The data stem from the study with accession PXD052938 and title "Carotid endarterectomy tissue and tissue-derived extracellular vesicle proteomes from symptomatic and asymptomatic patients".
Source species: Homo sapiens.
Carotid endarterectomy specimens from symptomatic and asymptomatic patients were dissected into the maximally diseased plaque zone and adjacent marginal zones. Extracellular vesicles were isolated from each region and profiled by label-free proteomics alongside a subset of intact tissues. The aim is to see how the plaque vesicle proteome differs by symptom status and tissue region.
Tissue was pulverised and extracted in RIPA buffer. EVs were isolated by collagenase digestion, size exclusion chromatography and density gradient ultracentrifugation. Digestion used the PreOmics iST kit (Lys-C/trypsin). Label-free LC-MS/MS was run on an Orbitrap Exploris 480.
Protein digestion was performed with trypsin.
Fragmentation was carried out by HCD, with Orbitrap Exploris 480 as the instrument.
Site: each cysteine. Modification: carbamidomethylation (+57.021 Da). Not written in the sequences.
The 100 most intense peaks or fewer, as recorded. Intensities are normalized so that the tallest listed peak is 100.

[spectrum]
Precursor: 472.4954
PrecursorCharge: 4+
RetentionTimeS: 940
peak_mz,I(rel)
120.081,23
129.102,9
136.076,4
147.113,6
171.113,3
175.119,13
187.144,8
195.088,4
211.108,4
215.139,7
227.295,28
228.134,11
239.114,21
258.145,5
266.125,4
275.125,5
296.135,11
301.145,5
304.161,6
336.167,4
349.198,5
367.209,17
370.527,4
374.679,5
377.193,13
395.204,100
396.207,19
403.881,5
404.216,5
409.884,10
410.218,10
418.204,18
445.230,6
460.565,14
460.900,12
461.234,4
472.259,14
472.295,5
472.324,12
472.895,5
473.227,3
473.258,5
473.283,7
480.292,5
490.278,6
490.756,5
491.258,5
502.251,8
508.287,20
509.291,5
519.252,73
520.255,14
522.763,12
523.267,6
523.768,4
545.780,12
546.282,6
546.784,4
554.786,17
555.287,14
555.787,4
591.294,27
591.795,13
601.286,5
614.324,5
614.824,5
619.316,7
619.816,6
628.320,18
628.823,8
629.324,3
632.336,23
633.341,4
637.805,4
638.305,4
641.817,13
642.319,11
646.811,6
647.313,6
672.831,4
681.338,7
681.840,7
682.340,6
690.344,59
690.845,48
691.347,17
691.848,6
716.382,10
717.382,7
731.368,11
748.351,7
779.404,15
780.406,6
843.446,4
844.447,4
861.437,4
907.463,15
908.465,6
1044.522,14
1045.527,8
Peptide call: HTGVIPTHHQFITNER 99%
PTMs: none | Molecular formula: C83H127N27O24 | Matched intensity: 79% | Bonds covered: 14 of 15 | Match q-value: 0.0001 | Species: Homo sapiens | Neutral mass: 1885.952 Da
Peaks accounted for:
ion	m/z
imm(F)	120.081
y1	175.119
IT-CO internal	187.144
IT internal	215.139
b2	239.114
TGV internal	258.145
HQ internal	266.125
HH internal	275.125
b3	296.135
y2	304.161
PTH internal	336.167
a4	367.209
b4-H2O	377.193
b4	395.204
b4 M+1	396.207
y3	418.204
y7-H2O 2+	445.230
y11 3+	460.565
y11 3+ M+1	460.900
y11 3+ M+2	461.234
PTHH internal	473.227
a5	480.292
b5-H2O	490.278
b9 2+	490.756
b9 2+ M+1	491.258
b5	508.287
b5 M+1	509.291
y4	519.252
y4 M+1	520.255
y8 2+	522.763
y8 2+ M+1	523.267
y8 2+ M+2	523.768
b10-H2O 2+	545.780
b10-H2O 2+ M+1	546.282
b10-H2O 2+ M+2	546.784
b10 2+	554.786
b10 2+ M+1	555.287
b10 2+ M+2	555.787
y9 2+	591.294
y9 2+ M+1	591.795
PTHHQ internal	601.286
y5-H2O	614.324
b11-H2O 2+	619.316
b11-H2O 2+ M+1	619.816
b11 2+	628.320
b11 2+ M+1	628.823
b11 2+ M+2	629.324
y5	632.336
y5 M+1	633.341
y10 2+	641.817
y10 2+ M+1	642.319
y11-H2O 2+	681.338
y11-H2O 2+ M+1	681.840
y11-H2O 2+ M+2	682.340
y11 2+	690.344
y11 2+ M+1	690.845
y11 2+ M+2	691.347
y11 2+ M+3	691.848
PTHHQF internal	748.351
y6	779.404
y6 M+1	780.406
b8	843.446
b8 M+1	844.447
y7	907.463
y7 M+1	908.465
y8	1044.522
y8 M+1	1045.527